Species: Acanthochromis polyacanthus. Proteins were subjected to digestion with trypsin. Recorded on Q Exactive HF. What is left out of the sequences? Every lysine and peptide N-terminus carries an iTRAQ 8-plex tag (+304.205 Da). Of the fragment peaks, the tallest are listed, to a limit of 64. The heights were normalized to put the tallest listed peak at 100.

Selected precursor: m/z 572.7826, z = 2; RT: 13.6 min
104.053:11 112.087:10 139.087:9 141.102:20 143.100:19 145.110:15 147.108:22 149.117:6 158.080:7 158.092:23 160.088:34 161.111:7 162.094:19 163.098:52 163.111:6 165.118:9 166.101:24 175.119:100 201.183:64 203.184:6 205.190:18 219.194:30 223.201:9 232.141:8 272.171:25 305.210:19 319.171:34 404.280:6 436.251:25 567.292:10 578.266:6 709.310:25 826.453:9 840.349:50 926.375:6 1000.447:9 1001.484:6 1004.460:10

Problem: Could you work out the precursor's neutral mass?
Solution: Evaluating 2 × (m/z − 1.00728) gives 1143.551 Da.

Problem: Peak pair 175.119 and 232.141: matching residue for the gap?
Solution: The spacing of 57.022 matches glycine (G), whose residue mass is 57.021.

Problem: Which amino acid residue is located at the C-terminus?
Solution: Arginine [R].

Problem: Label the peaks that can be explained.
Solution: 175.119 is y1, 319.171 is y3, 709.310 is y6, 436.251 is b1, 158.092 is y1-NH3, 305.210 is whole tag, 104.053 is imm. M, 112.087 is imm. R-NH3, 567.292 is b2, 232.141 is y2, 578.266 is y5

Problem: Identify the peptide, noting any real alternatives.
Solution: MMMQSGR (high, 98%)

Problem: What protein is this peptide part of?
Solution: ADP/ATP translocase (A0A3Q1EI72), residues 239 to 245 (other genes whose proteins hold it: 3).

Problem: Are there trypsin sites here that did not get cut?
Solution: None were missed.